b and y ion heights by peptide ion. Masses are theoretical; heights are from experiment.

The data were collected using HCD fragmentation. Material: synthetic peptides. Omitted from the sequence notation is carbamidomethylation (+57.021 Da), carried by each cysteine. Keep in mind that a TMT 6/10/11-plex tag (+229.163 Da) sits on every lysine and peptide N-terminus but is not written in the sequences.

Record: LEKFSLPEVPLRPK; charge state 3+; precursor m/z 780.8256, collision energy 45
343.254 27 b(1)
376.276 43 y(1)
415.281 6 b(3)++
420.287 10 y(5)++
469.821 22 y(6)++
472.297 32 b(2)
473.328 100 y(2)
488.815 14 b(4)++
532.331 33 b(5)++
582.869 5 y(8)++
588.873 13 b(6)++
629.430 26 y(3)
637.400 3 b(7)++
701.921 18 b(8)++
742.514 2 y(4)
751.455 3 b(9)++
829.555 14 b(3)
839.566 23 y(5)
856.524 2 b(11)++
938.635 23 y(6)
976.623 10 b(4)
1063.655 16 b(5)
1067.677 3 y(7)
1164.730 41 y(8)
1176.739 8 b(6)
1277.814 6 y(9)
1364.846 8 y(10)
1402.835 6 b(8)
1511.915 5 y(11)
1712.040 2 b(11)

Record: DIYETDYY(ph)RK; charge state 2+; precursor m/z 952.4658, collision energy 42
345.197 100 b(1)
376.276 33 y(1)
458.281 28 b(2)
532.377 2 y(2)
621.345 15 b(3)
750.387 12 b(4)
764.832 2 b(9)++
775.406 1 y(3)
780.371 2 y(9)++
851.435 3 b(5)
938.470 12 y(4)
966.462 17 b(6)
1053.497 1 y(5)
1129.525 3 b(7)
1154.544 3 y(6)
1372.555 1 b(8)
1446.650 2 y(8)
1559.734 2 y(9)

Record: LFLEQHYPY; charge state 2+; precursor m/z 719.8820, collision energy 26
279.134 48 y(2)
343.254 1 b(1)
442.197 12 y(3)
490.323 1 b(2)
499.287 100 b(6)++
579.256 2 y(4)
580.819 75 b(7)++
603.407 4 b(3)
629.345 4 b(8)++
732.449 12 b(4)
860.508 56 b(5)
997.567 34 b(6)
1160.630 41 b(7)

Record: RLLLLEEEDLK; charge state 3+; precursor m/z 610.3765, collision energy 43
193.639 30 b(1)++
245.184 2 y(2)++
250.181 19 b(2)++
306.723 43 b(3)++
363.265 51 b(4)++
376.276 100 y(1)
386.271 17 b(1)
419.807 28 b(5)++
484.329 41 b(6)++
489.360 64 y(2)
499.355 6 b(2)
548.850 18 b(7)++
604.387 29 y(3)
612.439 12 b(3)
613.371 6 b(8)++
670.885 22 b(9)++
725.523 16 b(4)
733.429 14 y(4)
862.472 10 y(5)
967.650 7 b(6)
991.515 5 y(6)
1096.693 2 b(7)
1104.599 1 y(7)

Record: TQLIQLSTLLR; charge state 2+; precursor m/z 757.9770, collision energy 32
175.119 100 y(1)
288.203 9 y(2)
331.218 50 b(1)
401.287 7 y(3)
459.276 47 b(2)
502.335 6 y(4)
572.361 61 b(3)
589.367 20 y(5)
685.445 65 b(4)
702.451 22 y(6)
813.503 63 b(5)
830.509 48 y(7)
926.587 33 b(6)
943.594 52 y(8)
1013.619 18 b(7)
1056.678 38 y(9)
1114.667 16 b(8)
1184.736 51 y(10)
1227.751 18 b(9)
1340.835 31 b(10)

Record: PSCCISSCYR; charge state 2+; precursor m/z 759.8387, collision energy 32
175.119 71 y(1)
338.182 15 y(2)
414.255 28 b(2)
574.286 27 b(3)
585.245 13 y(4)
672.277 54 y(5)
734.316 67 b(4)
785.361 20 y(6)
847.400 100 b(5)
934.432 95 b(6)
945.392 39 y(7)
1021.464 76 b(7)
1105.422 67 y(8)
1181.495 91 b(8)
1192.454 66 y(9)
1344.558 76 b(9)

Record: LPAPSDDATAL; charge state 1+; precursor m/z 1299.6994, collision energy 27
343.254 40 b(1)
440.307 4 b(2)
511.344 42 b(3)
608.397 1 b(4)
695.429 5 b(5)
789.362 30 y(8)
810.456 37 b(6)
860.400 2 y(9)
925.483 41 b(7)
957.452 100 y(10)
996.520 13 b(8)
1097.568 16 b(9)
1168.605 22 b(10)

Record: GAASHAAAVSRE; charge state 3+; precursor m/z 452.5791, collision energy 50
148.060 3 y(1)
287.192 22 b(1)
327.182 14 b(5)++
358.229 83 b(2)
362.701 5 b(6)++
391.194 6 y(3)
398.219 2 b(7)++
429.266 100 b(3)
490.262 4 y(4)
516.298 79 b(4)
561.299 8 y(5)
632.336 11 y(6)
703.373 7 y(7)

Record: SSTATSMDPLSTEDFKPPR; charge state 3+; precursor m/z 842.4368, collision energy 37
175.119 19 y(1)
272.172 3 y(2)
317.202 16 b(1)
369.224 34 y(3)
404.234 9 b(2)
437.279 47 y(5)++
494.793 10 y(6)++
505.282 14 b(3)
576.319 28 b(4)
653.354 14 y(9)++
677.367 28 b(5)
709.896 3 y(10)++
758.422 100 y(11)++
764.399 19 b(6)
815.936 5 y(12)++
873.551 19 y(5)
895.439 7 b(7)
975.496 5 y(15)++
988.578 9 y(6)
1010.466 88 b(8)
1117.620 5 y(7)
1176.096 7 b(18)++
1305.700 14 y(9)

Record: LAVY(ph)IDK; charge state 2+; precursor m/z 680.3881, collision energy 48
343.254 100 b(1)
376.276 83 y(1)
414.291 95 b(2)
491.303 23 y(2)
513.360 44 b(3)
604.387 13 y(3)
756.389 15 b(4)
847.416 5 y(4)
869.474 2 b(5)
946.485 2 y(5)
984.500 3 b(6)
1017.522 2 y(6)

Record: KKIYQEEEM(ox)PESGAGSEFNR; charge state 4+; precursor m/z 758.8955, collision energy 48
175.119 100 y(1)
289.162 20 y(2)
294.218 5 b(1)++
315.567 18 b(2)+++
353.262 17 b(3)+++
407.616 41 b(4)+++
419.196 25 y(8)++
436.230 63 y(3)
450.302 68 b(5)+++
472.847 40 b(2)++
493.316 74 b(6)+++
529.389 40 b(3)++
536.331 53 b(7)+++
565.273 15 y(4)
579.345 24 b(8)+++
587.428 36 b(1)
610.920 52 b(4)++
652.305 16 y(5)
674.950 77 b(5)++
709.326 58 y(6)
739.471 78 b(6)++
780.363 19 y(7)
803.992 69 b(7)++
837.385 47 y(8)
868.513 33 b(8)++
924.417 82 y(9)
1053.460 20 y(10)
1057.770 4 b(3)
1150.512 24 y(11)

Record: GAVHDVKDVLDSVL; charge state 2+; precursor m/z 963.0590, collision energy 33
287.192 3 b(1)
358.229 20 b(2)
457.297 24 b(3)
583.358 13 b(7)++
594.356 10 b(4)
640.872 80 b(8)++
690.406 33 b(9)++
709.383 38 b(5)
746.948 28 b(10)++
804.461 100 b(11)++
808.451 6 b(6)
847.978 35 b(12)++
897.512 21 b(13)++
1117.667 2 y(8)
1216.735 14 y(9)
1280.736 2 b(8)
1468.821 6 y(11)

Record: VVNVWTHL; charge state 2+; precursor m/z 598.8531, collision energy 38
132.102 1 y(1)
269.161 85 y(2)
329.239 26 b(1)
370.208 17 y(3)
428.307 20 b(2)
533.306 7 b(7)++
542.350 66 b(3)
556.288 3 y(4)
641.418 100 b(4)
827.498 48 b(5)
868.468 2 y(7)
928.545 42 b(6)

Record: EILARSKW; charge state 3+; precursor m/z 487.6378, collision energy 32
205.097 23 y(1)
359.213 38 b(1)
406.763 33 b(5)++
438.766 7 y(5)++
450.279 11 b(6)++
472.297 88 b(2)
495.308 15 y(6)++
551.850 62 y(7)++
562.355 46 y(2)
585.381 100 b(3)
649.387 96 y(3)
656.418 44 b(4)